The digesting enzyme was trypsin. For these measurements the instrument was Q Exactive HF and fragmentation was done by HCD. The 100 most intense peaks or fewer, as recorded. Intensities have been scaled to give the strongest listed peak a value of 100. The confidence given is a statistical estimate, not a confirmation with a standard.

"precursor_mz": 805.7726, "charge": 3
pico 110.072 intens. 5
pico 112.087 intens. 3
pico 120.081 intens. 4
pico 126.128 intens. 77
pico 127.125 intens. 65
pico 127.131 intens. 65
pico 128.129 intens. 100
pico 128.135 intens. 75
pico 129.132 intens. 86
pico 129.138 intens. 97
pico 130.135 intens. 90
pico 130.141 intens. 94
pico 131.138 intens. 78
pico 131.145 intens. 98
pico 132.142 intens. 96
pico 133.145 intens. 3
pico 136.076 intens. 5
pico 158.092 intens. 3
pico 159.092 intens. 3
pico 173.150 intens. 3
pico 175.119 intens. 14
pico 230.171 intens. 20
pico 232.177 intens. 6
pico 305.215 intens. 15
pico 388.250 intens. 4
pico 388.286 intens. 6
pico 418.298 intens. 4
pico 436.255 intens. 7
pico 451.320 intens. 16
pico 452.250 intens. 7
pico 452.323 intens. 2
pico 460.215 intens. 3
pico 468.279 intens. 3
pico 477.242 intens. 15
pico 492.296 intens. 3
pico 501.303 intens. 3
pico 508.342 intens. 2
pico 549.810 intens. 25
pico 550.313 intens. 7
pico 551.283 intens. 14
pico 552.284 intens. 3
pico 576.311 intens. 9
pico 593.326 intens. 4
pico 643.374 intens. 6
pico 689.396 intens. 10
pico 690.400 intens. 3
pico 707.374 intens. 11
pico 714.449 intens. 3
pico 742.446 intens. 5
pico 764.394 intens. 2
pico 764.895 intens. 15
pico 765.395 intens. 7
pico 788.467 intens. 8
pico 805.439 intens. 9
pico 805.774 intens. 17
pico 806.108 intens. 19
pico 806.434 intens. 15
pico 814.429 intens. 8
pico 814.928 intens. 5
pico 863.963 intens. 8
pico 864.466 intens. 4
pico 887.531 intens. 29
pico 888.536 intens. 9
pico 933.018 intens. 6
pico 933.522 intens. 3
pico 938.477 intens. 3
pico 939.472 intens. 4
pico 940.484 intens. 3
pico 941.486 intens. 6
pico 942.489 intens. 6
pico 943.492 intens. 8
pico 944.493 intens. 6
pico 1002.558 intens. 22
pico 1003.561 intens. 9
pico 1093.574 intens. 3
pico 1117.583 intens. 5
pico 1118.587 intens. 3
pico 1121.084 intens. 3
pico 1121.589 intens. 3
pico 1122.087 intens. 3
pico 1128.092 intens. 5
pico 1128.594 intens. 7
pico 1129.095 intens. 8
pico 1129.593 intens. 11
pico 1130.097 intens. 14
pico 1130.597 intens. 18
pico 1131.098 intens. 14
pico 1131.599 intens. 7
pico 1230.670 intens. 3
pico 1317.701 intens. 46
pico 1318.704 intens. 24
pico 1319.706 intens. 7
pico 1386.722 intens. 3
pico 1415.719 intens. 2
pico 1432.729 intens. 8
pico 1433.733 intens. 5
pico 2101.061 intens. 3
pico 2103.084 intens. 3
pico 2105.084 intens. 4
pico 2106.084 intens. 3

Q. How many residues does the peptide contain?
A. The peptide is 17 residues long.

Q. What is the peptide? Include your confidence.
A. [+304.2071]-MDK[+304.2071]N[+0.9840]SIDDVVLVGGSTR (prob. 99%)

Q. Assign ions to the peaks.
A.
imm R-NH3: 112.087
reporter ion: 126.128
reporter ion: 127.125
reporter ion: 127.131
reporter ion: 128.129
reporter ion: 128.135
reporter ion: 129.132
reporter ion: 129.138
reporter ion: 130.135
reporter ion: 130.141
reporter ion: 131.138
reporter ion: 131.145
reporter ion: 132.142
reporter ion: 133.145
y1-NH3: 158.092
y1: 175.119
cleaved tag: 305.215
b1: 436.255
y5-NH3: 460.215
y5: 477.242
b3++: 492.296
b4++: 549.810
b4++ isotope: 550.313
b2: 551.283
b2 isotope: 552.284
y6: 576.311
b5++: 593.326
y7: 689.396
y7 isotope: 690.400
b7++: 707.374
b8++: 764.895
b8++ isotope: 765.395
y8: 788.467
precursor+++: 805.774
precursor+++ isotope: 806.108
b9++: 814.429
b9++ isotope: 814.928
b10++: 863.963
b10++ isotope: 864.466
y9: 887.531
y9 isotope: 888.536
y15++: 933.018
y15++ isotope: 933.522
y10: 1002.558
y10 isotope: 1003.561
y11: 1117.583
y11 isotope: 1118.587
y12: 1230.670
y13: 1317.701
y13 isotope: 1318.704
y13 2nd isotope: 1319.706
y14: 1432.729
y14 isotope: 1433.733